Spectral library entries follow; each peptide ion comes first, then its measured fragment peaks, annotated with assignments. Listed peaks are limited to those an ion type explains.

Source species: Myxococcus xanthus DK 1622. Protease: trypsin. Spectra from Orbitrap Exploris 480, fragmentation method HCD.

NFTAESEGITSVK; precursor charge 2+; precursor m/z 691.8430
• [262.119,53] <b(2)>
• [333.216,14] <y(3)>
• [345.155,23] <b(3)-H2O>
• [346.144,8] <b(3)-NH3>
• [363.166,15] <b(3)>
• [416.196,8] <b(4)-H2O>
• [434.258,17] <y(4)>
• [552.281,7] <y(11)-H2O 2+>
• [604.369,20] <y(6)>
• [682.838,20] <parent-H2O 2+>
• [733.412,13] <y(7)>
• [820.443,48] <y(8)>
• [949.482,58] <y(9)>
• [1020.523,74] <y(10)>
• [1103.563,9] <y(11)-H2O>
• [1121.571,100] <y(11)>
Chance of being right: 99%

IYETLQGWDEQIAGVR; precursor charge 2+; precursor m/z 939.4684
• [274.186,3] <y(2)>
• [277.155,18] <b(2)>
• [293.113,6] <int YE>
• [331.209,12] <y(3)>
• [343.196,4] <int TLQ>
• [376.152,11] <int YET-H2O>
• [394.161,7] <int YET>
• [402.245,17] <y(4)>
• [406.197,9] <b(3)>
• [479.250,4] <a(4)>
• [489.235,16] <b(4)-H2O>
• [507.248,17] <b(4)>
• [515.327,7] <y(5)>
• [592.331,6] <a(5)>
• [602.313,9] <b(5)-H2O>
• [620.326,7] <b(5)>
• [621.305,2] <y(11)-NH3 2+>
• [643.386,8] <y(6)>
• [728.374,3] <y(13)-NH3 2+>
• [730.374,3] <b(6)-H2O>
• [748.383,4] <b(6)>
• [772.434,12] <y(7)>
• [805.398,2] <b(7)>
• [887.464,25] <y(8)>
• [930.480,5] <parent-H2O 2+>
• [930.965,3] <parent-NH3 2+>
• [1073.542,23] <y(9)>
• [1130.559,100] <y(10)>
• [1240.609,7] <y(11)-H2O>
• [1241.591,20] <y(11)-NH3>
• [1258.619,55] <y(11)>
• [1371.704,21] <y(12)>
• [1472.752,15] <y(13)>
• [1583.762,3] <y(14)-H2O>
• [1601.778,9] <y(14)>
Chance of being right: 99%

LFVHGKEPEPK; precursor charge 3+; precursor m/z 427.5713
• [261.160,18] <b(2)>
• [384.203,16] <y(7)-NH3 2+>
• [452.237,12] <y(8)-H2O 2+>
• [461.243,100] <y(8) 2+>
• [470.262,30] <y(4)>
• [501.775,6] <y(9)-H2O 2+>
• [510.778,67] <y(9) 2+>
• [575.305,5] <y(10)-H2O 2+>
• [584.312,85] <y(10) 2+>
• [784.420,44] <y(7)>
• [921.479,14] <y(8)>
Chance of being right: 99%

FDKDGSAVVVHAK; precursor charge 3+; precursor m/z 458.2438
• [277.177,17] <y(5) 2+>
• [298.214,8] <int VVV>
• [308.171,10] <int VHA>
• [326.712,14] <y(6) 2+>
• [336.205,20] <int VVH>
• [355.208,52] <y(3)>
• [454.277,62] <y(4)>
• [553.346,100] <y(5)>
• [613.333,12] <y(12) 2+>
• [632.274,8] <b(6)-H2O>
• [650.278,11] <b(6)>
• [652.418,23] <y(6)>
• [721.315,54] <b(7)>
• [820.387,16] <b(8)>
Chance of being right: 99%

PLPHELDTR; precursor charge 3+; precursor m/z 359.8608
• [259.139,4] <y(2)-NH3>
• [267.109,7] <int HE>
• [276.167,100] <y(2)>
• [287.651,9] <b(5) 2+>
• [364.160,5] <int PHE>
• [385.693,56] <y(6) 2+>
• [391.192,17] <y(3)>
• [401.710,3] <b(7) 2+>
• [425.215,5] <y(7)-H2O 2+>
• [434.219,50] <y(7) 2+>
• [445.255,6] <b(4)>
• [490.761,6] <y(8) 2+>
• [491.264,6] <y(8) 2+ 13C>
• [495.219,13] <int HELD>
• [504.279,18] <y(4)>
• [592.272,15] <int PHELD>
• [615.306,3] <y(5)-H2O>
• [633.319,39] <y(5)>
• [770.377,17] <y(6)>
Chance of being right: 99%